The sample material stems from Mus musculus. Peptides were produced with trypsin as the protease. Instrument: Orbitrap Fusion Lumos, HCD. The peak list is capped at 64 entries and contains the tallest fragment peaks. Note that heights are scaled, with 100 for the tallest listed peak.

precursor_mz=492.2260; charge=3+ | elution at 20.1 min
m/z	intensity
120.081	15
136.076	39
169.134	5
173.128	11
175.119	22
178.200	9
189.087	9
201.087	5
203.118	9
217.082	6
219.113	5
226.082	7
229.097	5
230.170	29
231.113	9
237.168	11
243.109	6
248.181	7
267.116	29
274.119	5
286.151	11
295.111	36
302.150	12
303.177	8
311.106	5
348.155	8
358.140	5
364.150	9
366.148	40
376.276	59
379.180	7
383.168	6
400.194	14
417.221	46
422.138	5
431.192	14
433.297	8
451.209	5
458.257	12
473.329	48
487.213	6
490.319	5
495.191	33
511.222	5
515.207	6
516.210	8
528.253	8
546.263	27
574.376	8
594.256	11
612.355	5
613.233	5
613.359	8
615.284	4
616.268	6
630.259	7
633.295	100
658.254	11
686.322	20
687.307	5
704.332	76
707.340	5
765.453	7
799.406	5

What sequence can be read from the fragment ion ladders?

A neutral mass of 1473.656 Da follows from the precursor at m/z 492.2260 with charge 3+.

y series, read from the C-terminus, starting from water plus a proton (19.018):
y1 175.119: +156.101 = R
y2 303.177: +128.058 = Q
y3 417.221: +114.044 = N
y4 546.263: +129.042 = E
y5 633.295: +87.032 = S
y6 704.332: +71.037 = A
Intact peptide (MH+) less the final y ion: 770.33 = a gap (residues unknown)

Beginning at a proton (1.007), read the b ions from the N-terminus:
b2 295.111: +294.104 = possibly F + M(+15.99), or M + Y (order not shown)
b3 366.148: +71.037 = A
b4 495.191: +129.043 = E
b5 658.254: +163.063 = Y

b 658.254 plus y 704.332 differs from the neutral mass plus two protons by 113.08 = L/I

Sequence with mass gaps: (294.104 Da)AEYLASENQR. Mass does not tell L from I, so L stands for either.

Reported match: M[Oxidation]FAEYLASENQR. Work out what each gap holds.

M[Oxidation]F accounts for the 294.104 gap (calc. 294.104).
Its calculated mass is 1473.656 Da, and the precursor gives 1473.656.

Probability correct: 99%
Peak identities:
y1	175.119
y2	303.177
y3	417.221
y4	546.263
y5	633.295
y6	704.332
b2	295.111
b3	366.148
b4	495.191
b5	658.254
y2-NH3	286.151
y3-NH3	400.194
y4-H2O	528.253
y5-H2O	615.284
y5-NH3	616.268
y6-H2O	686.322
y6-NH3	687.307
y7-H2O	799.406
b2-CH4SO	231.113
b3-CH4SO	302.150
b4-CH4SO	431.192
b5-CH4SO	594.256
b6-CH4SO	707.340
a2	267.116
a5	630.259
SE-CO internal	189.087
AE internal	201.087
SE internal	217.082
FA internal	219.113
NQ internal	243.109
FAE internal	348.155
AEY internal	364.150
FAEY internal	511.222
imm F	120.081
imm Y	136.076